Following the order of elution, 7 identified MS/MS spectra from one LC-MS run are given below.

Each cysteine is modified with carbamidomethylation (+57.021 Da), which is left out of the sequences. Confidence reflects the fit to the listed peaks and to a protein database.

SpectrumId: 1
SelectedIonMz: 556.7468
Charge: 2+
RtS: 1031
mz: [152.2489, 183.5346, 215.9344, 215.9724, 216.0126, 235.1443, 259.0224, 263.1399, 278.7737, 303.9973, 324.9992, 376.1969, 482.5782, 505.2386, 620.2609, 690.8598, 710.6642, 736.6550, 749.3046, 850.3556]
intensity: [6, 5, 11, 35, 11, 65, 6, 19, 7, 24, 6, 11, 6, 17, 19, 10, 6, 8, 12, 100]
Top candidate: YVTEDESNR, 0.99
Mods: none
Theoretical neutral mass: 1111.4782 Da
Error: +0.8 ppm
Intensity explained: 63%
Backbone bonds with an ion: 5 of 8
Identified fragments:
235.14  a2+
263.14  b2+
376.20  y3+
505.24  y4+
620.26  y5+
749.30  y6+
850.36  y7+

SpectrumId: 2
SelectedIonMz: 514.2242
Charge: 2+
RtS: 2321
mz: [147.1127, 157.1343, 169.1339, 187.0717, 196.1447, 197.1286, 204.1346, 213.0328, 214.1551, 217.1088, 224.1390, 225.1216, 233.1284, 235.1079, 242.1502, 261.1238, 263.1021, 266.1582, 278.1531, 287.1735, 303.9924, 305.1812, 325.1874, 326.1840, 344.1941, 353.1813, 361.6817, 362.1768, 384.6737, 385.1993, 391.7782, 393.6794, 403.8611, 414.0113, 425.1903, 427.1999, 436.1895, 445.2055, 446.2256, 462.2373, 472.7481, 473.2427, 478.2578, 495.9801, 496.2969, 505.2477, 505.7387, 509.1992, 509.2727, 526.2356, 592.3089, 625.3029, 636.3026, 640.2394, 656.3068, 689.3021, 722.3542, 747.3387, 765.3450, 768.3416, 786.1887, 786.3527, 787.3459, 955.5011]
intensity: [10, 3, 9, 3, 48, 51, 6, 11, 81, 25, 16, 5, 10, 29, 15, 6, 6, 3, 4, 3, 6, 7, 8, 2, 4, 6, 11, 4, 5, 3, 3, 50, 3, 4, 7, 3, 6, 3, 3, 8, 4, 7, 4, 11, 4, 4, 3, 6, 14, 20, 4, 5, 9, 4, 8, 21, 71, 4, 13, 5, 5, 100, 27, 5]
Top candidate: DFESLCEK, 0.90
Mods: only the fixed ones
Theoretical neutral mass: 1026.4328 Da
Error: +1.0 ppm
Intensity explained: 9%
Backbone bonds with an ion: 4 of 7
Identified fragments:
147.11  y1+
235.11  a2+
263.10  b2+
436.19  y3+
636.30  y5+
747.34  y6-H2O+
765.35  y6+

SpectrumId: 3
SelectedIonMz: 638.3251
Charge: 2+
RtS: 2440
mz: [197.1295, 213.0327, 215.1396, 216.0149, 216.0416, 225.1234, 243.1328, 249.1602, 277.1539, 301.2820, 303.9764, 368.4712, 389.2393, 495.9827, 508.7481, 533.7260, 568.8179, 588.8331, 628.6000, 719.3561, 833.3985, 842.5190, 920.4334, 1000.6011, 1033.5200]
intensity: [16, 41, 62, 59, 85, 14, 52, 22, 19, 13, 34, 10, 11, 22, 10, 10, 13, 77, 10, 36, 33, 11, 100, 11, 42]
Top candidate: ELISNGSDALEK, 0.85
Mods: none
Theoretical neutral mass: 1274.6354 Da
Error: +0.2 ppm
Intensity explained: 44%
Backbone bonds with an ion: 5 of 11
Identified fragments:
215.14  a2+
225.12  b2-H2O+
243.13  b2+
389.24  y3+
508.75  y10-NH3++
719.36  y7+
833.40  y8+
920.43  y9+
1033.52  y10+

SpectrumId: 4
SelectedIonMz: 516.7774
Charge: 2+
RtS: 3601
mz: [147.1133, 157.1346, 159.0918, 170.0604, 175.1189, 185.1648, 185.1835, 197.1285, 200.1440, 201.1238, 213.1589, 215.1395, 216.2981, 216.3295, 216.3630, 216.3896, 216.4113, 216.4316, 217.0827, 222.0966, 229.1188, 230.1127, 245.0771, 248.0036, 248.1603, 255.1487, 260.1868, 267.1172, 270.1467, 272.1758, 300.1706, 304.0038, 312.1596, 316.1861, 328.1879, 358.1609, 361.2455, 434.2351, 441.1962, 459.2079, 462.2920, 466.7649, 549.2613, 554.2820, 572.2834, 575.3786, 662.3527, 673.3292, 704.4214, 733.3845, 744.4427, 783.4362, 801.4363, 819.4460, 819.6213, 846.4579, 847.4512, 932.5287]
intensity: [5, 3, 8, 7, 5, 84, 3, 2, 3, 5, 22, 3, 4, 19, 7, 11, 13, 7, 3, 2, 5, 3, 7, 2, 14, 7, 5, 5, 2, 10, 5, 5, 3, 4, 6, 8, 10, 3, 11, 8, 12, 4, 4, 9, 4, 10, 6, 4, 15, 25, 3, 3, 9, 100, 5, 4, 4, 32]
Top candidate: WLAIDTSAR, 0.90
Mods: none
Theoretical neutral mass: 1031.5400 Da
Error: +0.2 ppm
Intensity explained: 11%
Backbone bonds with an ion: 5 of 8
Identified fragments:
159.09  immonium W
175.12  y1+
272.18  a2+
300.17  b2+
434.24  y4+
549.26  y5+
662.35  y6+
733.38  y7+
Looks chimeric with: VLDELTLTK (2+, m/z 516.30): y1+ 147.11, b2+ 213.16, y2+ 248.16, b3+ 328.19, y3+ 361.25, y4+ 462.29, y5+ 575.38, y6+ 704.42, y7+ 819.45, y8+ 932.53

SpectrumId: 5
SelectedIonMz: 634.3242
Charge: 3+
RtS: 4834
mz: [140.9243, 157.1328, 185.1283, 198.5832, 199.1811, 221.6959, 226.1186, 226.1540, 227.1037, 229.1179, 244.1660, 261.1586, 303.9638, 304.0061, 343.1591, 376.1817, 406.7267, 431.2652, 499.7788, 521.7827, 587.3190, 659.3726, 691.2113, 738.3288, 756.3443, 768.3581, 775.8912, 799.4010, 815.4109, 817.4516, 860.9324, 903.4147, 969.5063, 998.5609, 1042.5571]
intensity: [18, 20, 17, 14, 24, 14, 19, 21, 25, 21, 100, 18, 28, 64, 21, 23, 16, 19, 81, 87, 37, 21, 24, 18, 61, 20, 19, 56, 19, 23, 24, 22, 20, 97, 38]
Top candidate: GHFQNTAFPELIDAVNK, 0.90
Mods: none
Theoretical neutral mass: 1899.9479 Da
Error: +1.5 ppm
Intensity explained: 31%
Backbone bonds with an ion: 6 of 16
Identified fragments:
261.16  y2+
343.16  b6++
431.27  y4+
499.78  y9++
659.37  y6+
738.33  b7-H2O+
756.34  b7+
903.41  b8+
998.56  y9+

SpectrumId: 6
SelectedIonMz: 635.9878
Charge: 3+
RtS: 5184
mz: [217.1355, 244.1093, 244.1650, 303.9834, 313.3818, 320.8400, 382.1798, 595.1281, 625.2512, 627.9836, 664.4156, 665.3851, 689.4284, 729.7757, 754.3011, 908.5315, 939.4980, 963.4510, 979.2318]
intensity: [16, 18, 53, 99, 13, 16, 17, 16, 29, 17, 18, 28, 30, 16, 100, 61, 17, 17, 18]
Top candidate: (+42.01)-SAHSAEEPFPFHGLLPK, 0.90
Mods: acetylation on the N-terminus
Theoretical neutral mass: 1904.9421 Da
Error: -0.3 ppm
Intensity explained: 43%
Backbone bonds with an ion: 5 of 16
Identified fragments:
244.17  y2+
625.25  b6+
664.42  y6+
754.30  b7+
908.53  y8+

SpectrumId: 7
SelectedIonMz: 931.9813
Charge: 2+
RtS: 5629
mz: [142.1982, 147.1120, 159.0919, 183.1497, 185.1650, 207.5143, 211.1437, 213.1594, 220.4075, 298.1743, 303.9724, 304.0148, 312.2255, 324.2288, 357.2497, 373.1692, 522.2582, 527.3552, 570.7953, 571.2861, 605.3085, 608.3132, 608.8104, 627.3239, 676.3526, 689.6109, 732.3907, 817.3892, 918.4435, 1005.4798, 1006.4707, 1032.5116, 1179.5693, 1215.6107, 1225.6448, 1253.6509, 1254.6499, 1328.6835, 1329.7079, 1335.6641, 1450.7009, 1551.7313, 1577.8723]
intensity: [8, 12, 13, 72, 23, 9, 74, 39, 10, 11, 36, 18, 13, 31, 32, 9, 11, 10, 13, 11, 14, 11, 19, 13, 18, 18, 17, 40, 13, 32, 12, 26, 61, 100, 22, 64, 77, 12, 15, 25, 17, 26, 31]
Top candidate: LVVTDGVFSMDGDVAPLK, 0.99
Mods: none
Theoretical neutral mass: 1861.9496 Da
Error: -0.8 ppm
Intensity explained: 29%
Backbone bonds with an ion: 9 of 17
Identified fragments:
147.11  y1+
185.17  a2+
213.16  b2+
312.23  b3+
357.25  y3+
373.17  int VTDG
527.36  y5+
817.39  y16-NH3++
1032.51  y10+
1179.57  y11+
1335.66  y13+
1450.70  y14+
1551.73  y15+

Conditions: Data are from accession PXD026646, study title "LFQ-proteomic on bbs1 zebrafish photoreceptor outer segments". The biological source of the sample is Danio rerio. Sample details: material: photoreceptor outer segments (retina); genotype: bbs1 knockout; time: adult, 5 months; extract: sucrose gradient enriched outer segments. Digestion protease: trypsin. MS/MS on Q Exactive HF, fragmentation by HCD.